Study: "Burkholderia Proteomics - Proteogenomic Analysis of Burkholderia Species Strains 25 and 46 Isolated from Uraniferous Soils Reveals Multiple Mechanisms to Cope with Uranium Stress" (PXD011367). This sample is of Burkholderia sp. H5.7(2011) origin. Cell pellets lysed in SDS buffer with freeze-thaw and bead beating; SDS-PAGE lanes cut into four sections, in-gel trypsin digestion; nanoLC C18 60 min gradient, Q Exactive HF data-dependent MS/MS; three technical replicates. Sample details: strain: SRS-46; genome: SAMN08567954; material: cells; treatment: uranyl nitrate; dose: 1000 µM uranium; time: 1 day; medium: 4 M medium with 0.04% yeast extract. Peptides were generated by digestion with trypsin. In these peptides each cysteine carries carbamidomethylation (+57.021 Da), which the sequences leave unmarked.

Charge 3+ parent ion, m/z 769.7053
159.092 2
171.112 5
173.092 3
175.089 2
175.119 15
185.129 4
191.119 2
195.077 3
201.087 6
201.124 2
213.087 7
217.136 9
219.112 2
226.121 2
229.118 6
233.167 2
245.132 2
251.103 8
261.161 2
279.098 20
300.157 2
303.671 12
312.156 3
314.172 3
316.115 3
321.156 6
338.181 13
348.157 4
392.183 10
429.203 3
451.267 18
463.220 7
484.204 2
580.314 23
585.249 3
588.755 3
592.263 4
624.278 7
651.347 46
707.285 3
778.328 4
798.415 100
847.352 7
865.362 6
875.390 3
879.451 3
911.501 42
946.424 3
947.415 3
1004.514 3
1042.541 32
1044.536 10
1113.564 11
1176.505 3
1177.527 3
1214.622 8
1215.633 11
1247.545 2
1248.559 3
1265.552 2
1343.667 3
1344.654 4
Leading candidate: YDLAEDASVETAMIFAELYR - firm
Modifications: none; Monoisotopic mass: 2306.0777 Da; Bond coverage: 18 of 19; Measured neutral mass: 2306.094 Da; Residues the ladder does not order: Y1-D2
Marked peaks: 175.12 -> y1, 338.18 -> y2, 451.27 -> y3, 580.31 -> y4, 651.35 -> y5, 798.42 -> y6, 911.50 -> y7, 1042.54 -> y8, 1113.56 -> y9, 1214.62 -> y10, 1343.67 -> y11, 279.10 -> b2, 392.18 -> b3, 463.22 -> b4, 592.26 -> b5, 707.29 -> b6, 778.33 -> b7, 865.36 -> b8, 1265.55 -> b12, 321.16 -> y2-NH3, 847.35 -> b8-H2O, 946.42 -> b9-H2O, 1176.51 -> b11-H2O, 1247.55 -> b12-H2O, 251.10 -> a2, 173.09 -> internal TA, 185.13 -> internal LA, 191.12 -> internal FA-CO, 201.09 -> internal AE, 201.12 -> internal DL-CO, 217.14 -> internal MI-CO, 219.11 -> internal FA, 229.12 -> internal DL, 233.17 -> internal IF-CO, 245.13 -> internal MI, 261.16 -> internal IF, 300.16 -> internal DLA, 314.17 -> internal LAE, 316.12 -> internal AED, 348.16 -> internal FAE, 1215.63 -> y10 M+1, 1248.56 -> b12-H2O M+1